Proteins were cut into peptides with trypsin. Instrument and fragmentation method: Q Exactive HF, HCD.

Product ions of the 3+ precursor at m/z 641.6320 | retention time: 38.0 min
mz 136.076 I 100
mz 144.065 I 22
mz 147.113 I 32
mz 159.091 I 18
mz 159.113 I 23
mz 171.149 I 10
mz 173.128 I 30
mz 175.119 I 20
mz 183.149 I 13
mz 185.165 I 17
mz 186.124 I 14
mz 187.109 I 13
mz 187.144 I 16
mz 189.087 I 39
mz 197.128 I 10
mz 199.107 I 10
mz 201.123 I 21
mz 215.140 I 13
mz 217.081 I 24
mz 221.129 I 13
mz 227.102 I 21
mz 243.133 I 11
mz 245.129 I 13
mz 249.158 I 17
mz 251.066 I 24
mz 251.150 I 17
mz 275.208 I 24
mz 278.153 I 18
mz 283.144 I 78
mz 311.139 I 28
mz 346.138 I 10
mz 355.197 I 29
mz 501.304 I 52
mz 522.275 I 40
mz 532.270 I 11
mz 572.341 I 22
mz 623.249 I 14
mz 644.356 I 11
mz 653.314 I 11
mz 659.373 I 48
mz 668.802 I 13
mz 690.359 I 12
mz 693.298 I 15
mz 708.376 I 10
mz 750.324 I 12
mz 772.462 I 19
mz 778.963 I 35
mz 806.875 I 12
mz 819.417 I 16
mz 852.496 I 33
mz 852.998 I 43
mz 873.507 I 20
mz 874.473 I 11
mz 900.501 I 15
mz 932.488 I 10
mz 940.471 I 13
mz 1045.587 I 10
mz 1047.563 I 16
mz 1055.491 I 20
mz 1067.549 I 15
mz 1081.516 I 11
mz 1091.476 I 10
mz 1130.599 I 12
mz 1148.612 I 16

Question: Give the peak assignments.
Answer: {"y(1) +K": 147.113, "y(2) +M": 278.153, "y(4) +PF": 522.275, "y(5) +M": 653.314, "y(8) +STV": 940.471, "y(9) +D": 1055.491, "y(12)++ +SGH": 668.802, "y(14)++ +LY": 806.875, "b(2) +FY": 311.139, "a(2)": 283.144, "Y immonium": 136.076}

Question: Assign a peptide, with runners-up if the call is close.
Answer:
- FYLYSGHDSTVMPFMK - 99%
Looks chimeric with: DTFGIRPLFTLSAPEKK/3 at m/z 640.69, with b(2) 217.081, y(2) 275.208, y(4) 501.304, y(5) 572.341, y(6) 659.373, b(6) 690.359, y(8) 873.507, b(9) 1047.563, b(10) 1148.612